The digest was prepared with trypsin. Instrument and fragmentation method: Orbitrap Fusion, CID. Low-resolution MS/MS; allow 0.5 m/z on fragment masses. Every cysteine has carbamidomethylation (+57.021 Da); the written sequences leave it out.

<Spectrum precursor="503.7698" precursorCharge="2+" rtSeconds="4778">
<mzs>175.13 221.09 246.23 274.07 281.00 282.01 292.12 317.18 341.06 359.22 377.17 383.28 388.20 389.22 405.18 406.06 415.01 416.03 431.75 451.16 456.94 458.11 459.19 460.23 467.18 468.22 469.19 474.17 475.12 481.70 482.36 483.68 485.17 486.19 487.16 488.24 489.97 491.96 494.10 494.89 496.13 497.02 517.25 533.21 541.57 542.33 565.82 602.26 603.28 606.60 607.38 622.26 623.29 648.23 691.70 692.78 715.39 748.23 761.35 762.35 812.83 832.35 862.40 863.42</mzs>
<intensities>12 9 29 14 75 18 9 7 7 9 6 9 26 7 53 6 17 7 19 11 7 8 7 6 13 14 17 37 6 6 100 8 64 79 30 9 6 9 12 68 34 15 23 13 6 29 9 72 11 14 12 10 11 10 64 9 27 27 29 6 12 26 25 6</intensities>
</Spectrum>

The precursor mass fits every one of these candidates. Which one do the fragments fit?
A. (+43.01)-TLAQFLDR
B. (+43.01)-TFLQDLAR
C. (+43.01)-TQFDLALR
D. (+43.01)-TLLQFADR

(+43.01)-TFLQDLAR, choice B. Matching b and y ions: 5 for A, 14 for B, 6 for C and 4 for D.

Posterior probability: 90%
Peaks accounted for:
y1+: 175.13
y2+: 246.23
b2-H2O+: 274.07
b2+: 292.12
y3+: 359.22
a3+: 377.17
b3+: 405.18
b3+ 13C: 406.06
y7++: 431.75
y4+: 474.17
y4+ 13C: 475.12
p-H2O++: 494.89
b4+: 533.21
y5+: 602.26
y5+ 13C: 603.28
b5+: 648.23
y6+: 715.39
b6+: 761.35
b6+ 13C: 762.35
b7+: 832.35
y7+: 862.40
y7+ 13C: 863.42